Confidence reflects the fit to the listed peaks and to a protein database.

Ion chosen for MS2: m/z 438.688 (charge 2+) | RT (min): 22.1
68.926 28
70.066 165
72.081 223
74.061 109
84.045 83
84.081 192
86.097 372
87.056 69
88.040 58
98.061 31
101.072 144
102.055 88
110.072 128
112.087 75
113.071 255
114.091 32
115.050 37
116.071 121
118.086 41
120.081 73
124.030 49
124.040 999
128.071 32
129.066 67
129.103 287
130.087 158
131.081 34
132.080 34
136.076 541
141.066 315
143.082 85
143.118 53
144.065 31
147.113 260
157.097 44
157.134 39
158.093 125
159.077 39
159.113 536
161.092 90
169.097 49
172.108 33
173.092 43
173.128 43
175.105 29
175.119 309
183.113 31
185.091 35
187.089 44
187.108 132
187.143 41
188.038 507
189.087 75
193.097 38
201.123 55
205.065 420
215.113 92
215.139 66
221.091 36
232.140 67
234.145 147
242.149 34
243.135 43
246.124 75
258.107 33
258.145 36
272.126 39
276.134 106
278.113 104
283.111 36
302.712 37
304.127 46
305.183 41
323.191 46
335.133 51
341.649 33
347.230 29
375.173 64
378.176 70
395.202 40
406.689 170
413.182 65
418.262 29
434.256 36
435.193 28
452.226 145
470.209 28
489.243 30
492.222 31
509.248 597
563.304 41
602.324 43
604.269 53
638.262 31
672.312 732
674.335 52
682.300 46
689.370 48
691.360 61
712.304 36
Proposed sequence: GM[+15.9949]YGGYGR, 99%
Molecular formula: C37H53N11O12S
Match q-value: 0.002
Observed mass: 875.361 Da
Annotated peaks: 112.087 immonium R-NH3; 136.076 immonium Y; 141.066 b2-CH4SO; 158.093 y1-NH3; 175.119 y1; 205.065 b2; 215.113 y2-NH3; 232.140 y2; 278.113 internal YGG; 304.127 b3-CH4SO; 335.133 internal GGYG; 378.176 y3-NH3; 395.202 y3; 406.689 prec-CH4SO^2; 452.226 y4; 492.222 y5-NH3; 509.248 y5; 638.262 b7-CH4SO; 672.312 y6

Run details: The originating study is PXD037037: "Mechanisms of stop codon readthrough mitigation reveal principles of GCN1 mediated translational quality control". Organisms in this study: Caenorhabditis elegans and Homo sapiens. Enzyme: trypsin. MS2 spectra: HCD, acquired on Q Exactive HF.